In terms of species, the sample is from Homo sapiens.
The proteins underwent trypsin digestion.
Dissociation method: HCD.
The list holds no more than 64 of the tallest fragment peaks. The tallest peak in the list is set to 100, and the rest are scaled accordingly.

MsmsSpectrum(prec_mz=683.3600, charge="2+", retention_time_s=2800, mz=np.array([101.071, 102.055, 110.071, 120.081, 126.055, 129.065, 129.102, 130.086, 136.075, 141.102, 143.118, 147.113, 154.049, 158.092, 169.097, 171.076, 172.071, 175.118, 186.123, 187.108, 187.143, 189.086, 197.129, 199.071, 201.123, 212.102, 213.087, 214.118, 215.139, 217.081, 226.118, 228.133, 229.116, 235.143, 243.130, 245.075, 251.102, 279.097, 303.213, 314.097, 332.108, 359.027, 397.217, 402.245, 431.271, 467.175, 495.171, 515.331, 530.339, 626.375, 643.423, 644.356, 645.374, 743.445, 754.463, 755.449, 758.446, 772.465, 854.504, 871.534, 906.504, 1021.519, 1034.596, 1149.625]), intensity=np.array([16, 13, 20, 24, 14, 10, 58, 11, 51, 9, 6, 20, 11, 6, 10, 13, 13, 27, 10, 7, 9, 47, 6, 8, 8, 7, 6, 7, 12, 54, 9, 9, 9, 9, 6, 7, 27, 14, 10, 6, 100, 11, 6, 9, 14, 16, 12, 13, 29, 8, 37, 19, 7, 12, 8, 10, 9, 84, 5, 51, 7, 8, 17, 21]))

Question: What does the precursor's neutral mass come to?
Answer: A neutral mass of 1364.705 Da follows from (m/z − 1.00728) × 2.

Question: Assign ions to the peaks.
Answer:
- b3, 332.108
- y6, 772.465
- y1-H2O, 129.102
- b2, 217.081
- y7, 871.534
- Y immonium, 136.075
- a2, 189.086
- y5, 643.423
- y4, 530.339
- int DY-CO, 251.102
- y9, 1149.625
- y1, 147.113
- y8, 1034.596
- Q immonium, 101.071
- a4, 467.175
- y3, 431.271
- int DY, 279.097
- E immonium, 102.055
- b4, 495.171
- y1-NH3, 130.086
- y2, 303.213
- int VE, 229.116
- int VQ, 228.133
- b2-H2O, 199.071
- int VE-CO, 201.123
- int ED, 245.075
- b3-H2O, 314.097
- y7-NH3, 854.504

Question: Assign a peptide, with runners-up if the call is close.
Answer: SEDYVELVQRK
How sure: 90%
Competing matches: n/a